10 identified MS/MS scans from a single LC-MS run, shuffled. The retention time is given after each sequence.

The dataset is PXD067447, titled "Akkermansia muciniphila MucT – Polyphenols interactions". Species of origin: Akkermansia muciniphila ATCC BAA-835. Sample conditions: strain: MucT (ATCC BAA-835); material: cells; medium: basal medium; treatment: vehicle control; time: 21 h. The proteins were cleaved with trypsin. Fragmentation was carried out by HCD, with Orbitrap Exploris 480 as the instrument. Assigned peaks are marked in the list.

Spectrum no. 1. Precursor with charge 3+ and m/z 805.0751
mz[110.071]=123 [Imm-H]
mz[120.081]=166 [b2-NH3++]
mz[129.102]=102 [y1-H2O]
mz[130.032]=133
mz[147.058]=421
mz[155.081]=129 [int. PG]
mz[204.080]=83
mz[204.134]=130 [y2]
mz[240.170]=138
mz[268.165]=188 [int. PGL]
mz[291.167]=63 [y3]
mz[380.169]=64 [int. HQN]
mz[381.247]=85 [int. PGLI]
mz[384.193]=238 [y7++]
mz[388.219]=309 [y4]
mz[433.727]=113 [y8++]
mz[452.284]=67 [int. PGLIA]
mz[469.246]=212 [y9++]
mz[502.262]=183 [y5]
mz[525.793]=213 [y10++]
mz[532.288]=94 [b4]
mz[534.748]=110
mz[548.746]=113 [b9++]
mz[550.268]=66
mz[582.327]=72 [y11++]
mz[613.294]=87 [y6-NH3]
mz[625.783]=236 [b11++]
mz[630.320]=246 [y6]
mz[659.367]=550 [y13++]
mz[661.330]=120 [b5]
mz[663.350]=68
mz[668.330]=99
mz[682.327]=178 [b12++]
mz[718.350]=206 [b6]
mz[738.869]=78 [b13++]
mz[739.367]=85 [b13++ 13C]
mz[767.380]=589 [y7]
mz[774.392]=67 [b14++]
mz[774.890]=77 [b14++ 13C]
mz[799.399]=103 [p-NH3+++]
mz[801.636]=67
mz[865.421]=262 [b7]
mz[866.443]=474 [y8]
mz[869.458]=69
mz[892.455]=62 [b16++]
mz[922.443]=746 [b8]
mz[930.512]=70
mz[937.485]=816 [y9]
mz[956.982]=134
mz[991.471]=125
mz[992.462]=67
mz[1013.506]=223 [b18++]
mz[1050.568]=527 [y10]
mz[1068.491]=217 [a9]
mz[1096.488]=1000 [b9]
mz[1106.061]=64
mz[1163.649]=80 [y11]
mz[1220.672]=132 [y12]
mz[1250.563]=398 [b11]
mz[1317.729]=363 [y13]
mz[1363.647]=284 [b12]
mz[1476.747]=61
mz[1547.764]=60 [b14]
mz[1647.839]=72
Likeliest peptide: RVFEEGFGC(+71.04)PGLIAVHQNPSGK - strong, 90%
Eluted at 27.5 min

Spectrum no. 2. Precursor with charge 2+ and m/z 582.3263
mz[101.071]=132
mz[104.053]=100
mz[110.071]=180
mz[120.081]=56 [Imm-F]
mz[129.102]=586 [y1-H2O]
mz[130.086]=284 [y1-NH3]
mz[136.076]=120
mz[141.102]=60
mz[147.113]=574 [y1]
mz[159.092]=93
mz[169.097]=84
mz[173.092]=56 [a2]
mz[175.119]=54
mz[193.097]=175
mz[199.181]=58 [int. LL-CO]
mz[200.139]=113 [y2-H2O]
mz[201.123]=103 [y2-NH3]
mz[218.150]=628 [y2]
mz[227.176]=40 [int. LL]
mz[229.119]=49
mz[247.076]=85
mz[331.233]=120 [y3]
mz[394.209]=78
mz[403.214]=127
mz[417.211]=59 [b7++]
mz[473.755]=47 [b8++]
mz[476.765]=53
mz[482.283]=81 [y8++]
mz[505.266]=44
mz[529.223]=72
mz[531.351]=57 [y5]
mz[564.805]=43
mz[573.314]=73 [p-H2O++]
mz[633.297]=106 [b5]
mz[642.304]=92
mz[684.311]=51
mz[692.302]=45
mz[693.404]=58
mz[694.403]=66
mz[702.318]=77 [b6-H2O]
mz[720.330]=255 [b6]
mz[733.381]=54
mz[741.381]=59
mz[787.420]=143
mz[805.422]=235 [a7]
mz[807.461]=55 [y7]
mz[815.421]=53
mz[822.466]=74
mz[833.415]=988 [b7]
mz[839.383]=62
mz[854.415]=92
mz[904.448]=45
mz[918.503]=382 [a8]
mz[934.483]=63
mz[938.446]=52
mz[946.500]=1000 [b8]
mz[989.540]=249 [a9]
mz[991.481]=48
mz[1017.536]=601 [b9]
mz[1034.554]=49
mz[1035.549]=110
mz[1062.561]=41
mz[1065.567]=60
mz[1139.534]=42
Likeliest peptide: AERFESLLAK - very strong, 99%
Eluted at 27.9 min

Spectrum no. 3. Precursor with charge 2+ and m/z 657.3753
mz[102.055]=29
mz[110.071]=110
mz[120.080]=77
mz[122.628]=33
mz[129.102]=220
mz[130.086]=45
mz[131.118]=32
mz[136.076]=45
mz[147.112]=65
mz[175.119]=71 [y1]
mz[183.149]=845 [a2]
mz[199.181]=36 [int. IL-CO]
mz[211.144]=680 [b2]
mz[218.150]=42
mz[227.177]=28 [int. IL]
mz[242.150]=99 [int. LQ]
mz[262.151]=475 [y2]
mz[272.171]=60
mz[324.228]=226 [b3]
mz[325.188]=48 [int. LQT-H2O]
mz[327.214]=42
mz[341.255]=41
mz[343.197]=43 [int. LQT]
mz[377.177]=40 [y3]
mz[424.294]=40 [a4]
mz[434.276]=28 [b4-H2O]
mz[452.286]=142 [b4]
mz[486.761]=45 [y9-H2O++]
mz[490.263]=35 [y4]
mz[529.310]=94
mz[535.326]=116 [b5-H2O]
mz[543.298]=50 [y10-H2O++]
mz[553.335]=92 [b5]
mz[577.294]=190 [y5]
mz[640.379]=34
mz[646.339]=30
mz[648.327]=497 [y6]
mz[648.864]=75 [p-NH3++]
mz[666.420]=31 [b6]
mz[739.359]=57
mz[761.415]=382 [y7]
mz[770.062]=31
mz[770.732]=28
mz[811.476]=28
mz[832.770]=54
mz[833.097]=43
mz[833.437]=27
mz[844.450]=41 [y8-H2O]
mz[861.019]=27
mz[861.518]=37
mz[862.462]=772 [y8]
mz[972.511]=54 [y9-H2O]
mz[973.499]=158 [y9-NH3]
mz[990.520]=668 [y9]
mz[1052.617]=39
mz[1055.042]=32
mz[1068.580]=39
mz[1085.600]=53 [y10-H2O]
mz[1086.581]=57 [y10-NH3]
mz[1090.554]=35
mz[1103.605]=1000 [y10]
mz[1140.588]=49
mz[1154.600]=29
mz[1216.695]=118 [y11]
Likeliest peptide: PILQTIASLDSR - very strong, 99%
Eluted at 34.3 min

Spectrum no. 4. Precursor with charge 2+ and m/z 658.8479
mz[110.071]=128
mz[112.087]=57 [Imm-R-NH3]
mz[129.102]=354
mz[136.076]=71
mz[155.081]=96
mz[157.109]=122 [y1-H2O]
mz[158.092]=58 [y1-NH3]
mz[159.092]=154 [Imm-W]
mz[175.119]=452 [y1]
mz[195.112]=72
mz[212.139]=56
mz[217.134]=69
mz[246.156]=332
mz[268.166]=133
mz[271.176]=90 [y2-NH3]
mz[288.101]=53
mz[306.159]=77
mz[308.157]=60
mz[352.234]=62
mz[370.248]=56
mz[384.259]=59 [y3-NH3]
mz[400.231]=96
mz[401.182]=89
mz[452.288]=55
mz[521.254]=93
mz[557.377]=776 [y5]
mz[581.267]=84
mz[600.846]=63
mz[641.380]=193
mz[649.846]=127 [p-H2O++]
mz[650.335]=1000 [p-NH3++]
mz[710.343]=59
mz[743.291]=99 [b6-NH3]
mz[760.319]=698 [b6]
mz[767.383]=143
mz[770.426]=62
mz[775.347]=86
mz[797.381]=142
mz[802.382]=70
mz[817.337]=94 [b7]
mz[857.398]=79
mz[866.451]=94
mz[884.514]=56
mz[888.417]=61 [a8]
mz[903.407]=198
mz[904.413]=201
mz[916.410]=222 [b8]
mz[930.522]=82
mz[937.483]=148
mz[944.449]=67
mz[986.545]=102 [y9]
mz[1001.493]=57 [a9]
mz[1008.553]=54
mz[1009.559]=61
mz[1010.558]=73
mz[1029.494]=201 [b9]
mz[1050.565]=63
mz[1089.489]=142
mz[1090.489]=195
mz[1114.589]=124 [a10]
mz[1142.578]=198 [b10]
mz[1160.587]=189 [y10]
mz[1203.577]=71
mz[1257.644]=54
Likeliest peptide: RC(+71.04)GWADGVLLR - strong, 90%
Eluted at 27.4 min

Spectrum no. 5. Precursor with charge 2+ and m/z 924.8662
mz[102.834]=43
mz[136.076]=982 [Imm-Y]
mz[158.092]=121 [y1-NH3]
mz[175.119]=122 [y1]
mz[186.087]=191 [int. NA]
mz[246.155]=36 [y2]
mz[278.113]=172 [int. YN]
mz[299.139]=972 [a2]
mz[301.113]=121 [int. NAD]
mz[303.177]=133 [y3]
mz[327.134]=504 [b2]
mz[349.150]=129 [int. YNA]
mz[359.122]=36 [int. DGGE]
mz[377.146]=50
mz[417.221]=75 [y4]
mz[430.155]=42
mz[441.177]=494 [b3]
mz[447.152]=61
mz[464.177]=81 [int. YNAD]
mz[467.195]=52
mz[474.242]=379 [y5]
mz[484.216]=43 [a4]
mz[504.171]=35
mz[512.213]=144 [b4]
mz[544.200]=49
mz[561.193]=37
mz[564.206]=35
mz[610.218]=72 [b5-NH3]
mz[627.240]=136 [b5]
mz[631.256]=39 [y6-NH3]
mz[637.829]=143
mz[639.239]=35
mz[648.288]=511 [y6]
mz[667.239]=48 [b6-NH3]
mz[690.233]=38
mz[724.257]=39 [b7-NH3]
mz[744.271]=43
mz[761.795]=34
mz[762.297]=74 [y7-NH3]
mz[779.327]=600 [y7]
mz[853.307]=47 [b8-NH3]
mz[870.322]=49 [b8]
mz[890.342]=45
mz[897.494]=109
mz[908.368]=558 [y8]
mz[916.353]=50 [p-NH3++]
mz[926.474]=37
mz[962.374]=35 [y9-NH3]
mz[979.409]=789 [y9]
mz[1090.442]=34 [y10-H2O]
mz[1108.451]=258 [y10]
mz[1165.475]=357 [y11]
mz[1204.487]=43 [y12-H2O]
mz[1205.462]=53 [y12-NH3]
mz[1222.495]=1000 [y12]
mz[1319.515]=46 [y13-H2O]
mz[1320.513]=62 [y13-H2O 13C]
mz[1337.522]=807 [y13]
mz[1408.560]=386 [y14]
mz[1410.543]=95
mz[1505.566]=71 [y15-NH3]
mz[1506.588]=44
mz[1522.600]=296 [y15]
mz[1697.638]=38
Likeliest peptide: YYNADGGEAEMC(+71.04)GNGAR - strong, 90%
Eluted at 16.8 min

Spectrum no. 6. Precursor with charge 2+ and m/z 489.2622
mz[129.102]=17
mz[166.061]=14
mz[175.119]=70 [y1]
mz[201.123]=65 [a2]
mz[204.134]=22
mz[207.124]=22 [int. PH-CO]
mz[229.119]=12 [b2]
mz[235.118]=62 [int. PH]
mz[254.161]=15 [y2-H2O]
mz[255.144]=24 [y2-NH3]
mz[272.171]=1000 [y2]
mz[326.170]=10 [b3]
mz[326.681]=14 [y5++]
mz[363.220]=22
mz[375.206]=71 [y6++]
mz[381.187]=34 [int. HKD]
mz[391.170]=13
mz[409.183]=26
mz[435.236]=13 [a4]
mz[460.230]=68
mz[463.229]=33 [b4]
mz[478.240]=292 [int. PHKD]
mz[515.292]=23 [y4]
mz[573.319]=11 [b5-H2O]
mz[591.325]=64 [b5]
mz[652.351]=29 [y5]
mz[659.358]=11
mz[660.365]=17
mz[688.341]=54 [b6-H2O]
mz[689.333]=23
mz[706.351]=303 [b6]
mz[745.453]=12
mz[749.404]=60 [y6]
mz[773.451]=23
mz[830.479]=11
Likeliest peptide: DLPHKDPR - very strong, 99%
Eluted at 15.3 min

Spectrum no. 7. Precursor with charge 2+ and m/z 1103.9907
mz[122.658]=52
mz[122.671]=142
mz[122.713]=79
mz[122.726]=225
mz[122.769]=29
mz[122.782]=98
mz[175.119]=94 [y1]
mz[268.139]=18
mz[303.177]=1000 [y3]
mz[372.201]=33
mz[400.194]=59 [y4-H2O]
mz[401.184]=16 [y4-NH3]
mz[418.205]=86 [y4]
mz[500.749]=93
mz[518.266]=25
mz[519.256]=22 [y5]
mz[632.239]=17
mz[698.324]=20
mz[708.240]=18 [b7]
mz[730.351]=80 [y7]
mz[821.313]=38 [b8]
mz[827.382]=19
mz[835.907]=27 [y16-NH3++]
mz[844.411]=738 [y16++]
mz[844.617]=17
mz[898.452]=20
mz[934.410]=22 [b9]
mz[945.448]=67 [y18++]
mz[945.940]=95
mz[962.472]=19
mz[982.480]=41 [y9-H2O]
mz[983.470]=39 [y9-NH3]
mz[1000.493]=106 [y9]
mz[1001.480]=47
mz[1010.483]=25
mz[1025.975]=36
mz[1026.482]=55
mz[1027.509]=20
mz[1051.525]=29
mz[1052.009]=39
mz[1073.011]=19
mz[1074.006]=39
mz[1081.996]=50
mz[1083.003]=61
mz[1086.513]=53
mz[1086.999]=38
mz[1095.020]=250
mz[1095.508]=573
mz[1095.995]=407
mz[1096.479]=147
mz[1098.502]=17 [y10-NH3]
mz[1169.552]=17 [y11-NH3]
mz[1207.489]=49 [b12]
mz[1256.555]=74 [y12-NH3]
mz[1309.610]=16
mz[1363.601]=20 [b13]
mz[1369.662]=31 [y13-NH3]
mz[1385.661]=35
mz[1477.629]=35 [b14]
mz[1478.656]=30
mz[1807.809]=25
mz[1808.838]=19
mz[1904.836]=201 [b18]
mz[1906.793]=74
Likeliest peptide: MGESDGMLISADRNPNTN(+0.98)GAR - very strong, 99%
Eluted at 21.8 min

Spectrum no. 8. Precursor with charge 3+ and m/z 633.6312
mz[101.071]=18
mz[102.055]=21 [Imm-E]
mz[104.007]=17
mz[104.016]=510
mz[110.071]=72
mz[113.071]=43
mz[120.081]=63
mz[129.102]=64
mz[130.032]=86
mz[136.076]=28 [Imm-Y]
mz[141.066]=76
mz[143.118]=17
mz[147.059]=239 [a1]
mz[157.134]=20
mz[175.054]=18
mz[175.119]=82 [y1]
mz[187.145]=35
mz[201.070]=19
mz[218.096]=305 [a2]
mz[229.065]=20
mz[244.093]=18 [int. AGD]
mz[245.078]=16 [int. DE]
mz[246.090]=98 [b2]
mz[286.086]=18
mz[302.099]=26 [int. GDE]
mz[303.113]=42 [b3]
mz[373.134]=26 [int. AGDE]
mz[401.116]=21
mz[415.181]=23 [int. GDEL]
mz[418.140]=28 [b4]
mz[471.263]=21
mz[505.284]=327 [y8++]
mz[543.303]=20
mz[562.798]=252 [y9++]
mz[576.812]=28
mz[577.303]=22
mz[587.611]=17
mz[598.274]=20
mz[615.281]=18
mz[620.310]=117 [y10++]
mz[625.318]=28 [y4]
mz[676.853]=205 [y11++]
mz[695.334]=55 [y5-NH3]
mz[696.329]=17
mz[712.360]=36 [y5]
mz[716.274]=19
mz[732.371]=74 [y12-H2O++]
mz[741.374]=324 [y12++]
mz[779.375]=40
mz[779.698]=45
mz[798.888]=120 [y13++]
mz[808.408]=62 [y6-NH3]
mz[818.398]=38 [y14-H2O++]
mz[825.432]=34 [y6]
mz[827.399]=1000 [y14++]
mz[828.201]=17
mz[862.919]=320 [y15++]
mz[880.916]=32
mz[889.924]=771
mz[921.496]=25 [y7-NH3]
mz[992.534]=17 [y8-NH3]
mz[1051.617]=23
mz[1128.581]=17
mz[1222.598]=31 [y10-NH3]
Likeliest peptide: C(+71.04)AGDELDDAIISYMRR - strong, 90%
Eluted at 39.7 min

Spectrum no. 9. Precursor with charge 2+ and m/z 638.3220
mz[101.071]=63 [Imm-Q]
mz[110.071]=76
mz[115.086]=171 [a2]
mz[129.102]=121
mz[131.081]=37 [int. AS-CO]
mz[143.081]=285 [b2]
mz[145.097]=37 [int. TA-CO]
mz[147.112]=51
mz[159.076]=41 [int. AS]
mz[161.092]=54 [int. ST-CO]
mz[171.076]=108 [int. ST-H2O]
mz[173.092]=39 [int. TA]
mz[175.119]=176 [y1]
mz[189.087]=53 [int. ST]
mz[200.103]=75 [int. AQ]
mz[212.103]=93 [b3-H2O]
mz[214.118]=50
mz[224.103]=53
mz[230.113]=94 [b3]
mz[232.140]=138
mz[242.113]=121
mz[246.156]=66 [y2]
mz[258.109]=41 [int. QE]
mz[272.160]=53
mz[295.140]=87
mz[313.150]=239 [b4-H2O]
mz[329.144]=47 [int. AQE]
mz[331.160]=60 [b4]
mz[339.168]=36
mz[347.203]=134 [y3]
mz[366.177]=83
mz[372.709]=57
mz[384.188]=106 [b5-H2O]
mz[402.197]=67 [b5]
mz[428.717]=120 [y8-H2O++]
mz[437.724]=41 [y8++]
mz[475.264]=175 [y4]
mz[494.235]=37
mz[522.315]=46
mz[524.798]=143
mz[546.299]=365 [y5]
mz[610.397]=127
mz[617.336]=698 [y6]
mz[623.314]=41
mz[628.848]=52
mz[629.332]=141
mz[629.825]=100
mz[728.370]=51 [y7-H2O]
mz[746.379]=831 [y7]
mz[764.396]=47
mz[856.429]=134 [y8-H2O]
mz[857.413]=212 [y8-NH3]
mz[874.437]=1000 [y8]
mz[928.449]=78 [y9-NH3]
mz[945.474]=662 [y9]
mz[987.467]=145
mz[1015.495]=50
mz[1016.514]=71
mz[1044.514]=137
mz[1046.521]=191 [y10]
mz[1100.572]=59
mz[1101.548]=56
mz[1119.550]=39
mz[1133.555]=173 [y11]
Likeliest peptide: AASTAQEAAQTAR - very strong, 99%
Eluted at 17.1 min

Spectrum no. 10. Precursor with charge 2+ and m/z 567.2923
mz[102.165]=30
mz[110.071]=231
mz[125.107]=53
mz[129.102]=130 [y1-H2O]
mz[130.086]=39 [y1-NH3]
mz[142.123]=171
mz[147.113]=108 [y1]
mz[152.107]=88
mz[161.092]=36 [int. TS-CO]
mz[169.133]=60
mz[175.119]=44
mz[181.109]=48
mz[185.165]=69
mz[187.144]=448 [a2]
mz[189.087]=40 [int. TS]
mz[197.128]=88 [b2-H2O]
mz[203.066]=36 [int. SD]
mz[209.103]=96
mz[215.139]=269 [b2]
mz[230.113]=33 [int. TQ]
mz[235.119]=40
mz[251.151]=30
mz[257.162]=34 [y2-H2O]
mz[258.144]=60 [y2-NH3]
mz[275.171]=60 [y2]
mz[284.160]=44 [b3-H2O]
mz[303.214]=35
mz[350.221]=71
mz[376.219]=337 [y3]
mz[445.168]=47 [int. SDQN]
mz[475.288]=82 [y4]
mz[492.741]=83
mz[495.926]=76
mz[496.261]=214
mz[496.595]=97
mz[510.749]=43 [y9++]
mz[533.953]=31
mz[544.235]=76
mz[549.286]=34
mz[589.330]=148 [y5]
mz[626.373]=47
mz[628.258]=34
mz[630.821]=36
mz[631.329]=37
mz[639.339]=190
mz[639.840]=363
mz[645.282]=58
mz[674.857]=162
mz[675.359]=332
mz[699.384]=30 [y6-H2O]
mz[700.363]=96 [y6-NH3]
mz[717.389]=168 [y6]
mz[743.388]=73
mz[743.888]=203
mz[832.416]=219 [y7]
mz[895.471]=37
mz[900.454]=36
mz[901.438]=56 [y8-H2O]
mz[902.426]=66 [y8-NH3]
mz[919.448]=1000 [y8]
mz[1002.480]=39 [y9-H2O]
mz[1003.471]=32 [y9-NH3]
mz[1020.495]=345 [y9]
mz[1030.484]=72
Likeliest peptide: LTSDQNVTQK - very strong, 99%
Eluted at 8.2 min